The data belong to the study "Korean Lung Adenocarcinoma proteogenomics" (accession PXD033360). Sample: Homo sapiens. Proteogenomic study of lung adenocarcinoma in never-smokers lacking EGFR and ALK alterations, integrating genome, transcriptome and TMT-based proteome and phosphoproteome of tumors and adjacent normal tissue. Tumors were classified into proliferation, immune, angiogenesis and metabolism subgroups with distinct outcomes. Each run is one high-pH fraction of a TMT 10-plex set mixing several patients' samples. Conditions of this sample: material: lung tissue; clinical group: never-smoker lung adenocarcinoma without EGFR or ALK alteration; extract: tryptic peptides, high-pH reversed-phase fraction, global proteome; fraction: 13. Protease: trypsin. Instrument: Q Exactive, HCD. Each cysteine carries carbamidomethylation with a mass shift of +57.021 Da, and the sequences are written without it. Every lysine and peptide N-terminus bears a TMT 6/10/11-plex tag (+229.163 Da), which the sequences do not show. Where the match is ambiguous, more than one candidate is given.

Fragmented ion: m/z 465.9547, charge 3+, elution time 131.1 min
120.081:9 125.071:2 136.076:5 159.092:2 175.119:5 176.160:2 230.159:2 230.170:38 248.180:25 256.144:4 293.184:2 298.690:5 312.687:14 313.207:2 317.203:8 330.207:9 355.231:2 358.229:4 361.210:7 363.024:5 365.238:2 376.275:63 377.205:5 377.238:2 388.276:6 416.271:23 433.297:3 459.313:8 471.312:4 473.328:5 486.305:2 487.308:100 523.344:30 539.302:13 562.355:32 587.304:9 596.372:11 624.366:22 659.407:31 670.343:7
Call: SVAHLPWK (0.99)
Monoisotopic mass: 1394.8440 Da | Error: -1.2 ppm | Share of listed intensity explained: 69% | Bonds covered: 7 of 7 | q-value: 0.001 | Organism: Homo sapiens | Neutral mass: 1394.842 Da | Order not fixed by the main ion series: none
Peak identities:
- imm. W, 159.092
- whole tag, 230.170
- b4²⁺, 312.687
- b1, 317.203
- y3²⁺, 330.207
- y1, 376.275
- a2, 388.276
- b2, 416.271
- a3, 459.313
- b3, 487.308
- y2, 562.355
- a4, 596.372
- b4, 624.366
- y3, 659.407